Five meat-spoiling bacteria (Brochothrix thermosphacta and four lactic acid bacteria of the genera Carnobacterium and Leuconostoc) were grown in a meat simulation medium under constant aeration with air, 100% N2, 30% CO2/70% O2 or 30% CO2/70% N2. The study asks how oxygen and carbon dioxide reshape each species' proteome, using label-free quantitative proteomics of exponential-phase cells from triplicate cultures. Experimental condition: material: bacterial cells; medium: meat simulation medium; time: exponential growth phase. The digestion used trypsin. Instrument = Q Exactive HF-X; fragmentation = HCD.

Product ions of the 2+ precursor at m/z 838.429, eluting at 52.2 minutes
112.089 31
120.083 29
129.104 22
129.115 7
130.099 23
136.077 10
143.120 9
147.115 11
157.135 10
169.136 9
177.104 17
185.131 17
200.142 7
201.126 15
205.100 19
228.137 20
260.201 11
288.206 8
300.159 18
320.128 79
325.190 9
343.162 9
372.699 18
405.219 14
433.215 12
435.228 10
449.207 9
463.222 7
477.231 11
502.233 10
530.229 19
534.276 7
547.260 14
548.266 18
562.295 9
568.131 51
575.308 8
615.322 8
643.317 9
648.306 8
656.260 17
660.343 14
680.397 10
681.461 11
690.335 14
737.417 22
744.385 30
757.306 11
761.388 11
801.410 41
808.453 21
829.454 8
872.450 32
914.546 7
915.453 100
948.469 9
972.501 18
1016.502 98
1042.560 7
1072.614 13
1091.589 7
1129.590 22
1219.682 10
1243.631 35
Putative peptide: GFDINITPQDEADLK, 90%
PTMs: none
Molecular formula: C73H114N18O27
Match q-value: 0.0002
Measured neutral mass: 1674.843 Da
Order not shown by the fragments: G1-F2, P8-Q9, E11-D13
Ion assignments: 147.115 = y1 | 260.201 = y2 | 575.308 = y5 | 690.335 = y6 | 915.453 = y8 | 1016.502 = y9 | 1129.590 = y10 | 1243.631 = y11 | 205.100 = b2 | 320.128 = b3 | 433.215 = b4 | 547.260 = b5 | 660.343 = b6 | 761.388 = b7 | 129.104 = y1-H2O | 530.229 = b5-NH3 | 643.317 = b6-NH3 | 177.104 = a2 | 405.219 = a4 | 200.142 = int IN-CO | 228.137 = int IN | 300.159 = int ADL | 656.260 = int PQDEAD | 120.083 = immonium F